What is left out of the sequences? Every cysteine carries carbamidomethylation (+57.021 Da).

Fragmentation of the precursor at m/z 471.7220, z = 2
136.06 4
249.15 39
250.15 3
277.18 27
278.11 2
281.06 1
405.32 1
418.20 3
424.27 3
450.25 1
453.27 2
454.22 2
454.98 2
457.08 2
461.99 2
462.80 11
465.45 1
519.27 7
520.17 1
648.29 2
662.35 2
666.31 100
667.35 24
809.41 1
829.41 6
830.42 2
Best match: LYFTHFD (confidence 99%)
Modifications: none | Molecular formula: C47H59N9O12 | Calculated mass: 941.4283 Da | Intensity explained: 92% | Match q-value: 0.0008 | Protein: Mannan-binding lectin serine protease 2 (MASP2, O00187) | Specificity: one end was not made by the enzyme | Order not fixed by the main ion series: none
Assigned peaks:
* 136.06 = immonium Y
* 249.15 = a2
* 277.18 = b2
* 418.20 = y3
* 424.27 = b3
* 462.80 = parent-H2O^2+
* 519.27 = y4
* 520.17 = y4 M+1
* 648.29 = y5-H2O
* 662.35 = b5
* 666.31 = y5
* 667.35 = y5 M+1
* 809.41 = b6
* 829.41 = y6
* 830.42 = y6 M+1

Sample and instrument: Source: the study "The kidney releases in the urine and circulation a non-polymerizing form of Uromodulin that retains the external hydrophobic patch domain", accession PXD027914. Sample origin: Homo sapiens. The sample: method: Orbitrap Fusion Lumos, trypsin digest, CID. The proteins underwent trypsin digestion. Note that fragmentation was by CID. Fragment tolerance: 0.5 m/z.